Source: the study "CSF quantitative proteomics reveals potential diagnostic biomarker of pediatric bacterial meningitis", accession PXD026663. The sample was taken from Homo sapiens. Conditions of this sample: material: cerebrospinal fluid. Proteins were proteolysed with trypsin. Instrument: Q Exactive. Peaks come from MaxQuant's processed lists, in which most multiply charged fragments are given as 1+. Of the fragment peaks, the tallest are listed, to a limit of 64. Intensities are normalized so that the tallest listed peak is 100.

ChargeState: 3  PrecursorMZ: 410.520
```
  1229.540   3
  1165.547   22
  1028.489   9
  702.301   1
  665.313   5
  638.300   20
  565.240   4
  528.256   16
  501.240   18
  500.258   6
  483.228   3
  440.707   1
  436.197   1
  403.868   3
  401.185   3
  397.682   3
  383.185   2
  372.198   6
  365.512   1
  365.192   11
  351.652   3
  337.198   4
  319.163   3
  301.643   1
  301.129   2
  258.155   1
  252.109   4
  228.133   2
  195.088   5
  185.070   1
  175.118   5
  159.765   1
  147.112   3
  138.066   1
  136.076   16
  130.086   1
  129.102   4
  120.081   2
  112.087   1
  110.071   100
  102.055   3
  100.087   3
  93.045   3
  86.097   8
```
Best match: HGGLYHENM[Oxidation]R
Probability correct: 99%
Molecular formula: C51H76N18O16S | Calculated mass: 1228.5407 Da | Matched intensity: 81% | Cleavages seen: 7 of 9 | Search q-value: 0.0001 | Protein match: Complement factor H (CFH, P08603) | Residues: 332-341 | Residues whose order the peaks leave open: H1-G2, N8-M9
Fragment ions:
86.097  L/I immonium
102.055  E immonium
110.071  H immonium
112.087  R-NH3 immonium
136.076  Y immonium
175.118  y1
195.088  b2
228.133  int GGL
252.109  b3
258.155  y2-CH4SO
301.129  int YH
337.198  a4
351.652  y5^2
365.192  b4
372.198  y3-CH4SO
397.682  b7^2
436.197  y3
500.258  a5
501.240  y4-CH4SO
528.256  b5
565.240  y4
638.300  y5-CH4SO
665.313  b6
702.301  y5
1028.489  y9-CH4SO
1229.540  parent